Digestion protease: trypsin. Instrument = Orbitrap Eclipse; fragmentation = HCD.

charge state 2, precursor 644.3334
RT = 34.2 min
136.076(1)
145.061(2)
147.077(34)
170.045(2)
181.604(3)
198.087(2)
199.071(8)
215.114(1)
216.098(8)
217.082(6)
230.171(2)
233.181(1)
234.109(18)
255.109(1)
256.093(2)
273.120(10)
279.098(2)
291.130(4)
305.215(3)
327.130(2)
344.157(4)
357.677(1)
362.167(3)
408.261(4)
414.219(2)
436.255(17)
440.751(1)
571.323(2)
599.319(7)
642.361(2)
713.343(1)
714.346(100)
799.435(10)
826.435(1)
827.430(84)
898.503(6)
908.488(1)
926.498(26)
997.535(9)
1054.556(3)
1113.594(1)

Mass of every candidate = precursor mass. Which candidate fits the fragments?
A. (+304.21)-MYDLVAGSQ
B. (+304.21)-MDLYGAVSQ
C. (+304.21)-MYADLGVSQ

Answer: A

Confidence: 0.99
Annotated peaks: b3 (714.346), b4 (827.430), y1 (147.077), b5 (926.498), y2 (234.109), b1 (436.255), a4 (799.435), y3-H2O (273.120), b6 (997.535), y2-H2O (216.098), b2 (599.319), a5 (898.503), y2-NH3 (217.082), a1 (408.261), y4-H2O (344.157), y3 (291.130), y4 (362.167), b7 (1054.556), whole tag (305.215), a2 (571.323), int(YD) (279.098), int(GS) (145.061), imm Y (136.076), b5-H2O (908.488)